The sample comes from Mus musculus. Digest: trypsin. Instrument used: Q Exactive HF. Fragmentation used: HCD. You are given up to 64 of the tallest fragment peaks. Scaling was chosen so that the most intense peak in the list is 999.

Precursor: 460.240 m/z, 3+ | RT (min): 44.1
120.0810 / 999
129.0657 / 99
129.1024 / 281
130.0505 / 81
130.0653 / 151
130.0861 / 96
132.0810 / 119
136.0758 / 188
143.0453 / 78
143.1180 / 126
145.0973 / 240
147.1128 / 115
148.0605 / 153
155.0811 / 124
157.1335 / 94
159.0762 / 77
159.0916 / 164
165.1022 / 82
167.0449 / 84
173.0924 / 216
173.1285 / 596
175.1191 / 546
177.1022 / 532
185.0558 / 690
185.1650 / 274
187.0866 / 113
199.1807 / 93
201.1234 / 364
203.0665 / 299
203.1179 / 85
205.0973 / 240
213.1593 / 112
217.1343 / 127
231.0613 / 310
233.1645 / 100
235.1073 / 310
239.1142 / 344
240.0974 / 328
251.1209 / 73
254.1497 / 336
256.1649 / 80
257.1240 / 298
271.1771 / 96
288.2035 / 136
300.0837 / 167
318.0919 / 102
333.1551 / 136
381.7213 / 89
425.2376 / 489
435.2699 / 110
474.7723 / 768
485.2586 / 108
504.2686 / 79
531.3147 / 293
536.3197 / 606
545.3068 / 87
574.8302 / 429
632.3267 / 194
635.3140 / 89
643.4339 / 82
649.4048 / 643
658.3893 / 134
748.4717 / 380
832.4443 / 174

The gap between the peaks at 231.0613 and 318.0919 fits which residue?
The peaks are 87.0306 apart, matching serine (S) with residue mass 87.0320.

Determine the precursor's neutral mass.
That works out to 1377.698 Da: (m/z − 1.00728) × 3.

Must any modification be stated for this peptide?
None to report.

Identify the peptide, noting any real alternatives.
{"DDSLVSLFGNRR": "confident"}

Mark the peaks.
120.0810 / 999 imm. F
129.0657 / 99 unassigned
129.1024 / 281 unassigned
130.0505 / 81 unassigned
130.0653 / 151 unassigned
130.0861 / 96 unassigned
132.0810 / 119 unassigned
136.0758 / 188 unassigned
143.0453 / 78 unassigned
143.1180 / 126 unassigned
145.0973 / 240 unassigned
147.1128 / 115 unassigned
148.0605 / 153 unassigned
155.0811 / 124 unassigned
157.1335 / 94 unassigned
159.0762 / 77 unassigned
159.0916 / 164 unassigned
165.1022 / 82 unassigned
167.0449 / 84 unassigned
173.0924 / 216 unassigned
173.1285 / 596 unassigned
175.1191 / 546 y1
177.1022 / 532 unassigned
185.0558 / 690 unassigned
185.1650 / 274 unassigned
187.0866 / 113 unassigned
199.1807 / 93 unassigned
201.1234 / 364 unassigned
203.0665 / 299 a2
203.1179 / 85 unassigned
205.0973 / 240 unassigned
213.1593 / 112 unassigned
217.1343 / 127 unassigned
231.0613 / 310 b2
233.1645 / 100 unassigned
235.1073 / 310 unassigned
239.1142 / 344 unassigned
240.0974 / 328 unassigned
251.1209 / 73 unassigned
254.1497 / 336 unassigned
256.1649 / 80 unassigned
257.1240 / 298 unassigned
271.1771 / 96 unassigned
288.2035 / 136 unassigned
300.0837 / 167 b3-H2O
318.0919 / 102 b3
333.1551 / 136 unassigned
381.7213 / 89 y6(2+)
425.2376 / 489 y7(2+)
435.2699 / 110 unassigned
474.7723 / 768 y8(2+)
485.2586 / 108 y4-NH3
504.2686 / 79 unassigned
531.3147 / 293 y9(2+)
536.3197 / 606 unassigned
545.3068 / 87 unassigned
574.8302 / 429 y10(2+)
632.3267 / 194 y5-NH3
635.3140 / 89 unassigned
643.4339 / 82 unassigned
649.4048 / 643 unassigned
658.3893 / 134 unassigned
748.4717 / 380 unassigned
832.4443 / 174 y7-NH3

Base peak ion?
The peak at m/z 120.0810 is imm. F: the immonium ion of phenylalanine.

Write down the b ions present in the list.
b2 and b3.

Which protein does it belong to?
Peroxiredoxin-5, mitochondrial (Prdx5, P99029), residues 162 to 173.